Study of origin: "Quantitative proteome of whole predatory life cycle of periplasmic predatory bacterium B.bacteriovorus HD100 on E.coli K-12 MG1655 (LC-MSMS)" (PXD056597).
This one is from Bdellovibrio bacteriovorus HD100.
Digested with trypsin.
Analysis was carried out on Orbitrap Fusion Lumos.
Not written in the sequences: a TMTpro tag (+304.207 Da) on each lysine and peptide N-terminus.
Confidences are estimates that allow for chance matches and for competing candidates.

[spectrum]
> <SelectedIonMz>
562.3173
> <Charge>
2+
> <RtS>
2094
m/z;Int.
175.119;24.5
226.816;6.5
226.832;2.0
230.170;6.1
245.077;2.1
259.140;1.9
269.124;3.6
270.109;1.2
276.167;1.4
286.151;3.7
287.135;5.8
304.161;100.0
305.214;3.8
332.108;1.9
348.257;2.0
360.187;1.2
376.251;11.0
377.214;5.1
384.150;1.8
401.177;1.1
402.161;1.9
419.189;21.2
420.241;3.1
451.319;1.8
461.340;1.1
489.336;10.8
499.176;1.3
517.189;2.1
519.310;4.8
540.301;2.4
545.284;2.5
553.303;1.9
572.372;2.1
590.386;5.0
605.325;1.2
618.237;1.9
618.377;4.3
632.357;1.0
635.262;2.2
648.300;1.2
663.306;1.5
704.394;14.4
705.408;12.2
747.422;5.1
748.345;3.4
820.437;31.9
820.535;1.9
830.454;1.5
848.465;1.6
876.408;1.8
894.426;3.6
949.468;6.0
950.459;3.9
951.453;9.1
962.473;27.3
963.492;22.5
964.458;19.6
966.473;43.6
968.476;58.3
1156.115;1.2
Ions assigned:
y1: 175.12
y6: 704.39
y3: 377.21
b4: 747.42
a3: 590.39
b2: 519.31
b3: 618.38
tag ion: 305.21
b1: 420.24
y2-NH3: 259.14
b5: 848.47
b5-H2O: 830.45
y2: 276.17
y5: 605.33
y3-NH3: 360.19
Top candidate: DVVETTR
Match confidence: high
PTMs: only the fixed ones
Molecular formula: C41[13C]7H83N11[15N]2O17
Monoisotopic mass: 1122.6205 Da
Precursor error: -0.4 ppm
Matched intensity: 15%
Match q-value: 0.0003
Observed mass: 1122.620 Da
Residues the ladder does not order: none
Probable second peptide in the scan: ALTDDER (2+, m/z 562.30): y2 304.16, y3 419.19, b2 489.34, y5 635.26, b4 705.41, y6 748.35, b5 820.44